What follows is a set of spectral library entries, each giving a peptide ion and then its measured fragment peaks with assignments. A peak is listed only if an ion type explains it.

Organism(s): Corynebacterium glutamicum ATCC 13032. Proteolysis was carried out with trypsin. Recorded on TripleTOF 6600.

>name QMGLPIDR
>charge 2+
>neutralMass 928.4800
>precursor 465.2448
175.120 <1.000> = y1 | 500.283 <0.776> = y4 | 670.386 <0.522> = y6
158.095 <0.303> = y1-NH3 | 483.260 <0.245> = y4-NH3 | 273.122 <0.154> = y2-NH3
290.149 <0.153> = y2 | 403.226 <0.153> = y3 | 299.123 <0.144> = b3-H2O
104.053 <0.140> = immonium M | 112.085 <0.128> = immonium R-NH3
Assignment confidence: almost certain, 99%